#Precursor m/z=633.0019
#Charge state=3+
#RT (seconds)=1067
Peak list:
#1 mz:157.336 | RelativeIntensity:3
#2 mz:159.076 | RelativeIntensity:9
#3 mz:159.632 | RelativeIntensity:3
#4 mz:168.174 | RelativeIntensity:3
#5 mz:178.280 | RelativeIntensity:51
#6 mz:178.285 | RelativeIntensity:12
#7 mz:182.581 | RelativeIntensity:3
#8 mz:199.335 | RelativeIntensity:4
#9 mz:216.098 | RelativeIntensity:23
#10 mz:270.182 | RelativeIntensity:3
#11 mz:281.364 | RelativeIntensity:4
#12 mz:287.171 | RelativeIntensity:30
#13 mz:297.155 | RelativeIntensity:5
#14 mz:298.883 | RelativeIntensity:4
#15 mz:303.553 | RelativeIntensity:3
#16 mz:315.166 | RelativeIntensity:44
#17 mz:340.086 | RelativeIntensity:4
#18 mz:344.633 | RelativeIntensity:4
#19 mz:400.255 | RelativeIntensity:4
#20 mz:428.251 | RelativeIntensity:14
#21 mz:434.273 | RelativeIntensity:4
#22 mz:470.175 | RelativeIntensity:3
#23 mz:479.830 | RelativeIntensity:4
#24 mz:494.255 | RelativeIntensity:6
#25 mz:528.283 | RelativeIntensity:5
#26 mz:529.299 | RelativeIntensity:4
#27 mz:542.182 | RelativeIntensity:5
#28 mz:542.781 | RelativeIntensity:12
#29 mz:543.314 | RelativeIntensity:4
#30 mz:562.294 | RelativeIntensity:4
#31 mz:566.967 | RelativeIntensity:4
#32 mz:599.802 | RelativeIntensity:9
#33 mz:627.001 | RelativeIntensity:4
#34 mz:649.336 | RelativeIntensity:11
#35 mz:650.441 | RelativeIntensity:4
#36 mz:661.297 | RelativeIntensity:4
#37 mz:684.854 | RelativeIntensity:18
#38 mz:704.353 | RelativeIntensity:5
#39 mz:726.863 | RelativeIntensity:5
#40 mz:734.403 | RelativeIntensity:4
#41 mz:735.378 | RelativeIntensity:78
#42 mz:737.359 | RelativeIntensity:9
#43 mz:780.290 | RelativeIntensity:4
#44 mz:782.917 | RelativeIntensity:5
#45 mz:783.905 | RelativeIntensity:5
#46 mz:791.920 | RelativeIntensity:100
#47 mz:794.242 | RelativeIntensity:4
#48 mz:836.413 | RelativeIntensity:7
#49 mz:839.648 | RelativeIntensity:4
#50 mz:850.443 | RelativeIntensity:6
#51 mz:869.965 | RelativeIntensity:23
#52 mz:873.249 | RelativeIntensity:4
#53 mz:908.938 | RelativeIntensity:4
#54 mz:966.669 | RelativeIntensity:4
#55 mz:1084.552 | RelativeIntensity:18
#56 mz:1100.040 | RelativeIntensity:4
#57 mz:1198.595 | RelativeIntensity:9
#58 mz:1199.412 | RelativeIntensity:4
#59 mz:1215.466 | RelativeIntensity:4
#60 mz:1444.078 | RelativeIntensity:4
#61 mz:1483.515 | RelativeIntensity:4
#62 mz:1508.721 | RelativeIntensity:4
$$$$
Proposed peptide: SAGVITAVNPHLGYEAAAR, confident, 99%
Mods: none
Elemental formula: C83H133N25O26
Precursor error: -0.8 ppm
Explained intensity: 69%
Bond coverage: 11 of 18
Order taken from the database: S1-A2, G13-R19
Interpreted peaks:
- 159.076: b2
- 216.098: b3
- 270.182: int. GVI
- 287.171: a4
- 297.155: b4-H2O
- 315.166: b4
- 400.255: a5
- 428.251: b5
- 494.255: y9 2+
- 529.299: b6
- 542.781: y10 2+
- 599.802: y11 2+
- 627.001: parent-H2O 3+
- 649.336: y12 2+
- 684.854: y13 2+
- 726.863: y14-NH3 2+
- 735.378: y14 2+
- 737.359: y7
- 782.917: y15-H2O 2+
- 791.920: y15 2+
- 850.443: y8
- 869.965: y17 2+
- 1084.552: y10
- 1198.595: y11

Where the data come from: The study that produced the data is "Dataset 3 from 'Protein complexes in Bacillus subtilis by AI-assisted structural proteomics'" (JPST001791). Organism of origin: Bacillus subtilis subsp. subtilis str. 168. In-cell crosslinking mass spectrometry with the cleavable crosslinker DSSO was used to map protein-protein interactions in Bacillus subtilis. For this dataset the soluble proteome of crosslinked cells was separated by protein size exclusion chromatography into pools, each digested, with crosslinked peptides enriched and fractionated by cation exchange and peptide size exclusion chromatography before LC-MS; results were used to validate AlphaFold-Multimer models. Sample details: strain: 168; material: cells, soluble proteome; treatment: in-cell crosslinking with DSSO; extract: crosslinked peptides enriched by cation exchange and size exclusion chromatography. The enzyme used for digestion was trypsin. Measurements were performed with Orbitrap Fusion Lumos as the instrument.